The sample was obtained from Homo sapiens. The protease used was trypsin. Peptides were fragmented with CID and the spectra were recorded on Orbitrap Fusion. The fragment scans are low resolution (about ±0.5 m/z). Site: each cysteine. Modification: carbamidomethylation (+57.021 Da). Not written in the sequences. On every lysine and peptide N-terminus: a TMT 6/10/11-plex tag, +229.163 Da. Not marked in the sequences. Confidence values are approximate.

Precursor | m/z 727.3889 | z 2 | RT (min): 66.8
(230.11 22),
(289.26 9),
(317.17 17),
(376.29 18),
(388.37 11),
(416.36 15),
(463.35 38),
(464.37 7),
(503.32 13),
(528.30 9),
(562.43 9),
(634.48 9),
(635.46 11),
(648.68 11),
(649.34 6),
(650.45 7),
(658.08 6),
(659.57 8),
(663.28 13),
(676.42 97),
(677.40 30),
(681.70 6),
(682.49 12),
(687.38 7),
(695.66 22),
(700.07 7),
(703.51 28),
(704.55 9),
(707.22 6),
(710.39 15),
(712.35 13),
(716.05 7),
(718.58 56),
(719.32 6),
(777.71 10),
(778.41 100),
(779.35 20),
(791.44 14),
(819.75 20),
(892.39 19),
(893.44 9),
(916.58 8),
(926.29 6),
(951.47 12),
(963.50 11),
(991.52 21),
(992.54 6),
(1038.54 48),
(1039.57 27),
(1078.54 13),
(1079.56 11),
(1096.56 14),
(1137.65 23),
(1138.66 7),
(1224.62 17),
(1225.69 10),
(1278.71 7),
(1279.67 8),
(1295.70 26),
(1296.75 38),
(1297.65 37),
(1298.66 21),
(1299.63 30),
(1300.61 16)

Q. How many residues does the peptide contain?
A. 9 residues long.

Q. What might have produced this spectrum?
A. SVSCDNVSK [near certain, 99%]

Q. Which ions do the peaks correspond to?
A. a1 (289.26), b1 (317.17), y1 (376.29), a2 (388.37), b2 (416.36), y2 (463.35), y2 iso1 (464.37), b3 (503.32), y3 (562.43), y4-NH3 (659.57), b4 (663.28), y4 (676.42), y4 iso1 (677.40), parent-H2O^2 (718.58), b5 (778.41), b5 iso1 (779.35), y5 (791.44), b6 (892.39), b6 iso1 (893.44), y6 (951.47), a7 (963.50), b7 (991.52), b7 iso1 (992.54), y7 (1038.54), y7 iso1 (1039.57), b8 (1078.54), b8 iso1 (1079.56), y8 (1137.65), y8 iso1 (1138.66)

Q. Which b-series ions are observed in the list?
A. b1, b2, b3, b4, b5, b6, b7 and b8.

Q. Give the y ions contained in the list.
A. y1, y2, y3, y4, y5, y6, y7 and y8.

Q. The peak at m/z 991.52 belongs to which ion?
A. The identity of the m/z 991.52 peak is b7: the first 7 residues (SVSCDNV), charge 1+.

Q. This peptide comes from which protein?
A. Integrator complex subunit 12 (INTS12, Q96CB8), residues 376 to 384.